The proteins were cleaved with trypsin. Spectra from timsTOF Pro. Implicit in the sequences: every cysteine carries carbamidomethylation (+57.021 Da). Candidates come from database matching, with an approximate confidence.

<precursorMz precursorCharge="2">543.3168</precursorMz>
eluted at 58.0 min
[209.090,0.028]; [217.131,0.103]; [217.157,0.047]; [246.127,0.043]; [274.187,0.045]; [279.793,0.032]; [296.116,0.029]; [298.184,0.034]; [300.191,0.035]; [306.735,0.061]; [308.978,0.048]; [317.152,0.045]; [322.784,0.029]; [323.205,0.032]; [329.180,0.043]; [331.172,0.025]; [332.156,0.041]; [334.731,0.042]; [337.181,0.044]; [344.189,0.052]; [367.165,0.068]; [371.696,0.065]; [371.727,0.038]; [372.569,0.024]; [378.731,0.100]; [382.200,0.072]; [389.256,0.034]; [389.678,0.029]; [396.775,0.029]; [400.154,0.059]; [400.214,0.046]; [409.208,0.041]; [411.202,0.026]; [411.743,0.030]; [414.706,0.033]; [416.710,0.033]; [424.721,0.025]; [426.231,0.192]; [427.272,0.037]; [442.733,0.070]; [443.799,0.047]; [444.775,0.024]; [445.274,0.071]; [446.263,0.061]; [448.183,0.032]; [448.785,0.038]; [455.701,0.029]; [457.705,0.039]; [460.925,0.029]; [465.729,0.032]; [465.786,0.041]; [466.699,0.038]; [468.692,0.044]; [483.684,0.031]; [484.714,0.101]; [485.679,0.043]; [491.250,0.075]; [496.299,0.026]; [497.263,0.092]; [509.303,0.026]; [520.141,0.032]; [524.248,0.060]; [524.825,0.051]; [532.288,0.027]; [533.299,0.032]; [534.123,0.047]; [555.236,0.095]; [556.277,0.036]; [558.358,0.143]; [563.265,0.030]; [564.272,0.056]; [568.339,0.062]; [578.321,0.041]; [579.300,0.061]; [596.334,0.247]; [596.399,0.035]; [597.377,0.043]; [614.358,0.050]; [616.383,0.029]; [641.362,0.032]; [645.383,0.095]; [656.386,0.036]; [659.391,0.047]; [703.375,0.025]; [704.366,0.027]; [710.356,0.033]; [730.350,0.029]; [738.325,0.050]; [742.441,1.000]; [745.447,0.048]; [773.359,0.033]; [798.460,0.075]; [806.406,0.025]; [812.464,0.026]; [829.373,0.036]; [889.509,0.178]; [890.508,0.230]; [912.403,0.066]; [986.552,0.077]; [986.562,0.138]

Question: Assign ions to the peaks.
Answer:
445.274: y4
558.358: y5
645.383: y6
742.441: y7
371.727: y7 2+
889.509: y8
986.562: y9
641.362: b6
300.191: y3-NH3
329.180: internal-SLQ
332.156: internal-FPS
400.214: internal-SLQA
426.231: internal-PSLQ
596.334: internal-PSLQAV

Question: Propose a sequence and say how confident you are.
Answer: VPFPSLQAVK
Match confidence: 0.99

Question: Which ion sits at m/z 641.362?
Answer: Peak at m/z 641.362, assigned b6: the first 6 residues (VPFPSL), charge 1+.

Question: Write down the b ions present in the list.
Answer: b6.